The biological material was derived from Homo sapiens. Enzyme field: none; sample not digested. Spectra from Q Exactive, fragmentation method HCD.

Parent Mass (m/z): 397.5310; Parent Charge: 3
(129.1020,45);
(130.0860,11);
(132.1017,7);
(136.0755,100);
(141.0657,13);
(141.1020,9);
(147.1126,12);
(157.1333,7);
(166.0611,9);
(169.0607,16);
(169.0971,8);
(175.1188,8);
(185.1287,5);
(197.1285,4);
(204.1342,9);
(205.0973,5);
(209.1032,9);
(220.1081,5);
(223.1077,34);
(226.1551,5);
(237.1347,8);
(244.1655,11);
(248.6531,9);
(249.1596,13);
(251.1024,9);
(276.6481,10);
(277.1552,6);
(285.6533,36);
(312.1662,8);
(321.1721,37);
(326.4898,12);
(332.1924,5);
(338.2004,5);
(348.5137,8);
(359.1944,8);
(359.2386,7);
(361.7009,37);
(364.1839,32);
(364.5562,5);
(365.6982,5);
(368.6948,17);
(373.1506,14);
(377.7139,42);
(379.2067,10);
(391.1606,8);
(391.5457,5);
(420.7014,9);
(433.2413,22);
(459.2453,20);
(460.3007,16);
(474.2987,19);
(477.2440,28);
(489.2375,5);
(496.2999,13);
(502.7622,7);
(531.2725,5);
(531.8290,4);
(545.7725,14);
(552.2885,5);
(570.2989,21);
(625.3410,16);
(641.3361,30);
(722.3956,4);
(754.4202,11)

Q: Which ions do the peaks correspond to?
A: 129.1020 y1-H2O+ | 130.0860 y1-NH3+ | 136.0755 immonium Y | 147.1126 y1+ | 157.1333 int. LA-CO | 169.0607 b2-H2O+ | 185.1287 int. LA | 204.1342 y2+ | 209.1032 int. AH | 223.1077 int. SY-CO | 249.1596 int. YL-CO | 251.1024 int. SY | 276.6481 y5-H2O++ | 277.1552 int. YL | 285.6533 y5++ | 312.1662 y6-H2O++ | 321.1721 y6++ | 332.1924 y3+ | 364.1839 int. SYL | 377.7139 y7++ | 433.2413 y4+ | 459.2453 y8++ | 502.7622 y9++ | 531.2725 y10++ | 552.2885 y5-H2O+ | 570.2989 y5+ | 641.3361 y6+ | 754.4202 y7+

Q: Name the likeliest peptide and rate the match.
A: {"EGSYLAHTQGK": "secure"}